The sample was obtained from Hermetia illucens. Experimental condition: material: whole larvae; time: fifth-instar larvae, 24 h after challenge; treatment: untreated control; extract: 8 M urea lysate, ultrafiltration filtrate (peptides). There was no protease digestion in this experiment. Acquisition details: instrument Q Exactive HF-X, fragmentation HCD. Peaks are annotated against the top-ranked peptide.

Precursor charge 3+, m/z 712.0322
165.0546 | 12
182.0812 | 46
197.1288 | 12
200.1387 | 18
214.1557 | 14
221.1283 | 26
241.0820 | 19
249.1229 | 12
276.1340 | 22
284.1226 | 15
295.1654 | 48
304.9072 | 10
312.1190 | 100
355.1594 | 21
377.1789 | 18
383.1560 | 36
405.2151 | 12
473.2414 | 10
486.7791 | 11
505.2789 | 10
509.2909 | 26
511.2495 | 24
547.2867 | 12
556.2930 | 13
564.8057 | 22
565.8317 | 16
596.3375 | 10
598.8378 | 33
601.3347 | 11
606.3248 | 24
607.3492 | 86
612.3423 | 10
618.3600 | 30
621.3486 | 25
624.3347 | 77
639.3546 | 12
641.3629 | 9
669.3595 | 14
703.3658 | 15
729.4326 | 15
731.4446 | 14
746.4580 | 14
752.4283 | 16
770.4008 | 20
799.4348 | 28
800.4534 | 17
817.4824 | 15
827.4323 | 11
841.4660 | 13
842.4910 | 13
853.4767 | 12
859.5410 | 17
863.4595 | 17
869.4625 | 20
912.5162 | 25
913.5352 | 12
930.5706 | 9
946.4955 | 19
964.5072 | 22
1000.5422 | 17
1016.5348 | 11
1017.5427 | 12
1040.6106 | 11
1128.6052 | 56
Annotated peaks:
473.2414 y3 +YYK
669.3595 y5 +PV
827.4323 y7 +SA
639.3546 b6
770.4008 b7 +M
869.4625 b8 +V
1016.5348 b9 +F
405.2151 y7-H2O^2+
621.3486 b6-H2O
841.4660 a8
1017.5427 b9 13C
Best candidate: RTIPNGMVFYQSAPVYYK
Posterior probability: 0.90
Mods: none; Theoretical neutral mass: 2133.0717 Da; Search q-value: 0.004; From protein: Uncharacterized protein (HERILL_LOCUS5158, A0A7R8YS20); Protein positions: 20-37; Order taken from the database: R1-G6, Y10-Q11, S12-A13, P14-V15, Y16-K18